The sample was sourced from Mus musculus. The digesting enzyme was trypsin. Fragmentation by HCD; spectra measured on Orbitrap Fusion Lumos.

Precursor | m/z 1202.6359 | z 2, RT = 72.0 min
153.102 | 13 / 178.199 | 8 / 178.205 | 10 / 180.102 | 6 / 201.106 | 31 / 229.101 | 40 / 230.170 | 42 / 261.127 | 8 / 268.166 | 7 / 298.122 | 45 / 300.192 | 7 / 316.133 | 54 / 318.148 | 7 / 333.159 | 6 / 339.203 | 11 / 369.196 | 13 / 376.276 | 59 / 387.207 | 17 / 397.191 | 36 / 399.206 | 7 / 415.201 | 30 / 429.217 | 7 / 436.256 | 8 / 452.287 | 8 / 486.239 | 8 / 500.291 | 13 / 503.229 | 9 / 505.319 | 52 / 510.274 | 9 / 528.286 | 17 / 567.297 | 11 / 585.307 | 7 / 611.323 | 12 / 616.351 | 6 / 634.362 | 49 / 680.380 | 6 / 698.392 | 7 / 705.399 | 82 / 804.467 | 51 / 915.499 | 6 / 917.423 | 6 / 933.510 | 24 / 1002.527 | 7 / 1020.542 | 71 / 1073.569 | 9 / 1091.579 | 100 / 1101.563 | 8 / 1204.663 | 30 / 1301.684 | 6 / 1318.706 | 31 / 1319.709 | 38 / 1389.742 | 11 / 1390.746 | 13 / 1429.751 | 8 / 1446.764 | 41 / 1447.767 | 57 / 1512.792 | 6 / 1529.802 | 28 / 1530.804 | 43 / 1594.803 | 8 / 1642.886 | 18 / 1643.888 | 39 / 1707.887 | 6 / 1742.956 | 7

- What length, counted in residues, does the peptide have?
  It has 21 residues.

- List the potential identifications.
  LGIPMSVLM[Oxidation]GANIASEVAEEK[TMT6plex]
Match confidence: 85%
Close rivals: LGIPM[Oxidation]SVLMGANIASEVAEEK[TMT6plex] [10%]
The fragments leave the site open.

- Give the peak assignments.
  * 376.276 = y1
* 505.319 = y2
* 634.362 = y3
* 705.399 = y4
* 804.467 = y5
* 933.510 = y6
* 1020.542 = y7
* 1091.579 = y8
* 1204.663 = y9
* 1318.706 = y10
* 1389.742 = y11
* 1446.764 = y12
* 698.392 = b7
* 616.351 = y3-H2O
* 915.499 = y6-H2O
* 1002.527 = y7-H2O
* 1073.569 = y8-H2O
* 1301.684 = y10-NH3
* 1429.751 = y12-NH3
* 1529.802 = y13-CH4SO
* 1642.886 = y14-CH4SO
* 153.102 = b2-H2O
* 680.380 = b7-H2O
* 201.106 = internal-PM-CO
* 229.101 = internal-PM
* 261.127 = internal-LM[Oxidation]
* 268.166 = internal-GIP
* 298.122 = internal-PMS-H2O
* 300.192 = internal-SVL
* 316.133 = internal-PMS
* 318.148 = internal-MSV
* 399.206 = internal-GIPM
* 415.201 = internal-PMSV
* 429.217 = internal-IPMS
* 528.286 = internal-PMSVL
* 230.170 = intact tag
* 1319.709 = y10 isotope
* 1390.746 = y11 isotope
* 1447.767 = y12 isotope
* 1530.804 = y13-CH4SO isotope

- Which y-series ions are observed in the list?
  y1, y2, y3, y4, y5, y6, y7, y8, y9, y10, y11 and y12.

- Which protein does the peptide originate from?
  Glycerol-3-phosphate dehydrogenase [NAD(+)], cytoplasmic (Gpd1, P13707), residues 140 to 160.

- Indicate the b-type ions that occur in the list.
  b7.